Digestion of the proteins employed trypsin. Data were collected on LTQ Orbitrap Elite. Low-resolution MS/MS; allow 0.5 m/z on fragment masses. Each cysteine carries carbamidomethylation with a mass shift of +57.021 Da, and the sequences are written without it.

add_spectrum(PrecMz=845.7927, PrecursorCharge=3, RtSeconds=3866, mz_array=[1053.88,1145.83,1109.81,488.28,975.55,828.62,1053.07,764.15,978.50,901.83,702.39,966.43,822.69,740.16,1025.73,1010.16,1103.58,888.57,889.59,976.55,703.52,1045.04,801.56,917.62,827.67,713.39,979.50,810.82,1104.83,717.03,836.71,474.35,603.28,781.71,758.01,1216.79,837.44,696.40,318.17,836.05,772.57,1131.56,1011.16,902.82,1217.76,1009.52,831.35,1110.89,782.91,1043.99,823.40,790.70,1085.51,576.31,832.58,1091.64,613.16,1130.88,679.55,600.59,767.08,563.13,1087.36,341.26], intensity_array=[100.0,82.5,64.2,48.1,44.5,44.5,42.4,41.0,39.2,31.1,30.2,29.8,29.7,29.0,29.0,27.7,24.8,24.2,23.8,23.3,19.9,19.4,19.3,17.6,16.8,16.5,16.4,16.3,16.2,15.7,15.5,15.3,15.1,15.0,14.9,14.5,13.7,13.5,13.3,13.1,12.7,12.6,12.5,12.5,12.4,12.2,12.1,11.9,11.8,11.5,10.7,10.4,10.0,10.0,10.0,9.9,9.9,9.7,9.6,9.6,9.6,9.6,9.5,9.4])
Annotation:
| m/z | ion |
|---|---|
| 318.17 | b(3) |
| 488.28 | y(4) |
| 576.31 | b(10)++ |
| 603.28 | y(5) |
| 702.39 | y(6) |
| 717.03 | b(13)++ |
| 764.15 | y(21)+++ |
| 831.35 | y(7) or b(8)-NH3 |
| 888.57 | y(8) |
| 901.83 | y(16)++ |
| 917.62 | b(17)++ |
| 975.55 | y(9) |
| 976.55 | y(9) iso1 |
| 1009.52 | y(18)++ |
| 1053.07 | y(19)++ |
| 1103.58 | y(10) |
| 1109.81 | y(20)++ |
| 1130.88 | b(21)++ |
| 1216.79 | y(11) |
| 1217.76 | y(11) iso1 |
Proposed peptide: FVALSSKDRFPALQSGEVDVLTR
Probability: 0.99
PTMs: none | Molecular formula: C113H183N31O35 | Theoretical neutral mass: 2534.3493 Da | Error: +2.8 ppm | Cleavages seen: 14 of 22 | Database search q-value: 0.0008 | Precursor neutral mass: 2534.356 Da | Residues whose order the peaks leave open: F1-V2, S6-K7, D8-F10, P11-A12, G16-E17, V20-L21, T22-R23